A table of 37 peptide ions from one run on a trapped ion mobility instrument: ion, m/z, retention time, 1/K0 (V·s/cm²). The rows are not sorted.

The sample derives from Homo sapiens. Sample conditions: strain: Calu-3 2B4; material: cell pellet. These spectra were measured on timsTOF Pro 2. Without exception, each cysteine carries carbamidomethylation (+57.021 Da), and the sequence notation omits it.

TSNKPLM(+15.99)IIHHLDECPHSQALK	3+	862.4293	24.6	0.951
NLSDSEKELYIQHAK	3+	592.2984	22.7	0.859
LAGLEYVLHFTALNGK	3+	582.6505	48.9	0.857
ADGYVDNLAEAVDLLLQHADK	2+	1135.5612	55.4	1.254
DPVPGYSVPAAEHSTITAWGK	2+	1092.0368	38.5	1.225
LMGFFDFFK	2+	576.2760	54.2	0.891
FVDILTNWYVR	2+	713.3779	50.0	1.016
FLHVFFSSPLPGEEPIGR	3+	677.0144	46.1	0.843
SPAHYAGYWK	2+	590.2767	18.4	0.879
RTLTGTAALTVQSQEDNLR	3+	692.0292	29.8	0.986
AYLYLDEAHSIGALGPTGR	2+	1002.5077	40.5	1.211
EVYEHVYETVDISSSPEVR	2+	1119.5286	36.1	1.244
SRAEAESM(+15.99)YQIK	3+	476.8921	13.2	0.772
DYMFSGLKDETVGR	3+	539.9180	36.4	0.814
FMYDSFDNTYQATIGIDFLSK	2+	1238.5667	52.8	1.303
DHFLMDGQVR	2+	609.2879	26.0	0.906
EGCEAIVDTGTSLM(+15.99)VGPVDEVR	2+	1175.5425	41.5	1.249
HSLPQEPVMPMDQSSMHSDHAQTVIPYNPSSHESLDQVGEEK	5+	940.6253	36.7	1.040
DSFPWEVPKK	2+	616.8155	32.8	0.897
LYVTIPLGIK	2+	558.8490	45.3	0.873
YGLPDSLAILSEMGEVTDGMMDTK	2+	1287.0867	57.0	1.316
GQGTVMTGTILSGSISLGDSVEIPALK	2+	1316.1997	52.2	1.334
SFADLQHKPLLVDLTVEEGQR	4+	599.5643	41.6	0.891
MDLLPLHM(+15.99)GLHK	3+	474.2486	31.6	0.768
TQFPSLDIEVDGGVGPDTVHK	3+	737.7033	42.2	0.989
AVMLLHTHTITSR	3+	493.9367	21.5	0.828
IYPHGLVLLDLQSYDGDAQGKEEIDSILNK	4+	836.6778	48.7	1.005
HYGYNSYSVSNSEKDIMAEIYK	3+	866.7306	38.6	0.990
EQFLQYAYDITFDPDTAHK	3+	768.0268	47.5	0.989
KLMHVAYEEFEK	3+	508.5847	24.4	0.808
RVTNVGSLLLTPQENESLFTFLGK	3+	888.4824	51.9	1.018
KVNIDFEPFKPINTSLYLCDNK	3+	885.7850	44.3	1.003
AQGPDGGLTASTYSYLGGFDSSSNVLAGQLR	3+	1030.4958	49.2	1.211
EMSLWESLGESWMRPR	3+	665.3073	49.3	0.946
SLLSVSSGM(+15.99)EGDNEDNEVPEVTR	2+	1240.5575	37.5	1.258
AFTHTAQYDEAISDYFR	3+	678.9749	39.3	0.957
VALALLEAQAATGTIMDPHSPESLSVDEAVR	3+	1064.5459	49.5	1.131